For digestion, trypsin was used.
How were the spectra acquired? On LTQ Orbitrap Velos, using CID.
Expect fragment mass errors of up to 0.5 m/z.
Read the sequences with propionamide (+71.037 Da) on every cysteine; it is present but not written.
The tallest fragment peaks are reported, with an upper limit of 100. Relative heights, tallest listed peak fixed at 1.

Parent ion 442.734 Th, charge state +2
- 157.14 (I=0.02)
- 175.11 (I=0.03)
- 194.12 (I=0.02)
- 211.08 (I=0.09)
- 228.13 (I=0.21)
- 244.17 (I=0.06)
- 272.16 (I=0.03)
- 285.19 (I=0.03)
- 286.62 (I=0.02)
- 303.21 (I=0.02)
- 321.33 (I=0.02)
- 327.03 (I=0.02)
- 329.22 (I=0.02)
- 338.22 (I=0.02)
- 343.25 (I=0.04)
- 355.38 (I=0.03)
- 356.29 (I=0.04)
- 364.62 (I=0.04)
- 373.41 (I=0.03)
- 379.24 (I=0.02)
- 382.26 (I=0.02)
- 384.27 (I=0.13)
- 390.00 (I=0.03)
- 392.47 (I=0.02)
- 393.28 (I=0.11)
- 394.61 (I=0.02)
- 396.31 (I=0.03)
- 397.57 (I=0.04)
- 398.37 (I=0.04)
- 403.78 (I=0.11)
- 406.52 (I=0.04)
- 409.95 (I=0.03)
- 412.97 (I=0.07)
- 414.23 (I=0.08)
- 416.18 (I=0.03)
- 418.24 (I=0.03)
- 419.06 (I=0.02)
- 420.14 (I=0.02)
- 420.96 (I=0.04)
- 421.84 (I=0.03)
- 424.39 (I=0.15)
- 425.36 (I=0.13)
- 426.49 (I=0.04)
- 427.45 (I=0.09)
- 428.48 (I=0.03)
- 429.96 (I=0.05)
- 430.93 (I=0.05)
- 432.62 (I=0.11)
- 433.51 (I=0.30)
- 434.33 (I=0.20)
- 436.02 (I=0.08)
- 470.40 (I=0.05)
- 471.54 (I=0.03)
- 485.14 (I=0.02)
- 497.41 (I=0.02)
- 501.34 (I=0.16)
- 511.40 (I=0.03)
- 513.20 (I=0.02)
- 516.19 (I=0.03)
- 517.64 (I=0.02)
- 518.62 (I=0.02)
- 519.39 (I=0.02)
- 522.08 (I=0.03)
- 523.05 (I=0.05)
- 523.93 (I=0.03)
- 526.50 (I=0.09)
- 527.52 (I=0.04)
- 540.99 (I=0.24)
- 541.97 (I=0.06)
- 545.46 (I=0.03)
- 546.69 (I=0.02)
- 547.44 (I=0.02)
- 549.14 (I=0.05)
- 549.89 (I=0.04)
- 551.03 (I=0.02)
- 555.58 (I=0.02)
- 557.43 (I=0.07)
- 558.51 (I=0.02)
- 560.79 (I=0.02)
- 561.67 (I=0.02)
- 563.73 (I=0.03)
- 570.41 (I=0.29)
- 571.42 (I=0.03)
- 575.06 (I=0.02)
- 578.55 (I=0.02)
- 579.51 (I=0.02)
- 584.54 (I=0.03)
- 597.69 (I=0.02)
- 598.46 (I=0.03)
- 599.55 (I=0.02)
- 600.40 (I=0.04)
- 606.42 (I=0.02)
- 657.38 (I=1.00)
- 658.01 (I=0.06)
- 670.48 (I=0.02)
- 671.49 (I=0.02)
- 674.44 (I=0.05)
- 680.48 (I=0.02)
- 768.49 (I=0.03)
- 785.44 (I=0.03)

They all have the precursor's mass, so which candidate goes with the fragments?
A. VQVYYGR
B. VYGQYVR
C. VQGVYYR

C
The counts of b and y ions that match are 8 for A, 3 for B and 12 for C.

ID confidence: almost certain
Peak identities: 175.11 [y1 +R]; 338.22 [y2 +Y]; 501.34 [y3 +Y]; 600.40 [y4 +V]; 657.38 [y5 +G]; 785.44 [y6 +Q]; 393.28 [y6++]; 228.13 [b2 +VQ]; 285.19 [b3 +G]; 384.27 [b4 +V]; 547.44 [b5 +Y]; 211.08 [b2-NH3]; 433.51 [prec-H2O++]